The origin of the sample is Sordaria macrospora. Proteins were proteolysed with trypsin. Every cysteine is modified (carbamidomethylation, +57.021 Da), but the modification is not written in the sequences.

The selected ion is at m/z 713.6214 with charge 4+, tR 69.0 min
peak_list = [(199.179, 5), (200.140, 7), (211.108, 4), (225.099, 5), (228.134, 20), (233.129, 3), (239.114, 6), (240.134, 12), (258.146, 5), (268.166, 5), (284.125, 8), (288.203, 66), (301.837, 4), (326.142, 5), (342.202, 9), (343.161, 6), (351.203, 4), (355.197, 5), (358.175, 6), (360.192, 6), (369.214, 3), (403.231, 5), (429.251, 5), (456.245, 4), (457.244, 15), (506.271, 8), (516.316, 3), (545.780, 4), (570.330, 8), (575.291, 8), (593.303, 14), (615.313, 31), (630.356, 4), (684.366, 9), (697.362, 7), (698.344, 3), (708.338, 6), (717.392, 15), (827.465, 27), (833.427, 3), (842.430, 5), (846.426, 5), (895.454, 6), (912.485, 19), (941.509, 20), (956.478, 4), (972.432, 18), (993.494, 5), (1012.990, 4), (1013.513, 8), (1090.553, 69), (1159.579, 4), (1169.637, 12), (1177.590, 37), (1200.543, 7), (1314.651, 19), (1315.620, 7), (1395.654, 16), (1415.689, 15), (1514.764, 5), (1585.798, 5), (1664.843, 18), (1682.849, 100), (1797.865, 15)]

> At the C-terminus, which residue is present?
The residue is arginine (R).

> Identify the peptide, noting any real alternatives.
KEPPYVINLDPAVTHSPFESNIDIR, probability 99%

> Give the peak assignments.
288.20 is y2, 403.23 is y3, 516.32 is y4, 630.36 is y5, 717.39 is y6, 846.43 is y7, 993.49 is y8, 1090.55 is y9, 545.78 is y9^2, 1177.59 is y10, 1314.65 is y11, 1415.69 is y12, 1514.76 is y13, 1585.80 is y14, 1682.85 is y15, 1797.87 is y16, 1012.99 is y18^2, 258.15 is b2, 355.20 is b3, 615.31 is b5, 827.47 is b7, 941.51 is b8, 1169.64 is b10, 1159.58 is y10-18, 1664.84 is y15-18, 833.43 is y15-17^2, 240.13 is b2-18, 697.36 is b6-17, 200.14 is int. IN-28, 225.10 is int. HS, 228.13 is int. IN, 239.11 is int. TH, 268.17 is int. PAV, 284.13 is int. DPA, 342.20 is int. IDI, 343.16 is int. NLD, 358.18 is int. PPY, 360.19 is int. PYV, 369.21 is int. PAVT, 456.25 is int. INLD, 457.24 is int. PPYV, 506.27 is int. PAVTH, 570.33 is int. PPYVI, 593.30 is int. PAVTHS

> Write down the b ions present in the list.
b2, b3, b5, b7, b8 and b10.

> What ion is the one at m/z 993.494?
m/z 993.494 is identified as y8, representing the last 8 residues (FESNIDIR), charge 1+.

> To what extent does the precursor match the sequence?
The computed m/z is 713.6211; the error is therefore +0.5 ppm.

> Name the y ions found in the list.
y2, y3, y4, y5, y6, y7, y8, y9, y10, y11, y12, y13, y14, y15, y16 and y18.